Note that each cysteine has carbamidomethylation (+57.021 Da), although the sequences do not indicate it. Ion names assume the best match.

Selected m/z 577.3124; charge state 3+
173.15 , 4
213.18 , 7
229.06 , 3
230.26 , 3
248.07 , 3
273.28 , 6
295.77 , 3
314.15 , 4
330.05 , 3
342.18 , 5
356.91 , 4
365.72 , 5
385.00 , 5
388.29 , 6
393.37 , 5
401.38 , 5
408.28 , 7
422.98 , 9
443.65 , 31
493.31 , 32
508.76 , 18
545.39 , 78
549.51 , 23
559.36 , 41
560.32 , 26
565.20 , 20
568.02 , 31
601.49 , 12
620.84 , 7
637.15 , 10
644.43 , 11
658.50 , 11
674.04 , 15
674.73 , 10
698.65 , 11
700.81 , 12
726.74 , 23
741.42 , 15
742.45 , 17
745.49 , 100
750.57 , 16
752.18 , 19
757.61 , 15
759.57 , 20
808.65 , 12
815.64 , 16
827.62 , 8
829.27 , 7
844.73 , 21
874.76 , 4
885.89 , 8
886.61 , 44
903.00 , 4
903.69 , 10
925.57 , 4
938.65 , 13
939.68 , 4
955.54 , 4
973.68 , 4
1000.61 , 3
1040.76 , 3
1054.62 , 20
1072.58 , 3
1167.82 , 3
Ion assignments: 545.39: y5 | 273.28: y5^2+ | 658.50: y6 | 330.05: y6^2+ | 745.49: y7 | 844.73: y8 | 422.98: y8^2+ | 759.57: y14^2+ | 213.18: b2 | 342.18: b3 | 815.64: b7 | 886.61: b8 | 443.65: b8^2+ | 493.31: b9^2+ | 1072.58: b10 | 827.62: y8-NH3 | 750.57: y14-H2O^2+ | 1054.62: b10-H2O | 1167.82: b11-H2O
Peptide: IVEEVMNAVSIPVMAK
ID confidence: 0.99
Alternative assignments: n/a
Mods: none
Elemental formula: C76H132N18O23S2
Calculated monoisotopic mass: 1728.9154 Da
Backbone bonds with an ion: 7 of 15
Organism: Staphylococcus aureus
Precursor neutral mass: 1728.915 Da

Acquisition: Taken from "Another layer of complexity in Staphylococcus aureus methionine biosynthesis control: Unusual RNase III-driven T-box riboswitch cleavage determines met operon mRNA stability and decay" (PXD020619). Source species: Staphylococcus aureus subsp. aureus str. Newman. The sample: strain: Newman; material: cells; medium: chemically defined medium without methionine; treatment: methionine addition after methionine deprivation; dose: 10 mM methionine. The peptides come from proteins digested with trypsin. Fragment tolerance: 0.5 m/z.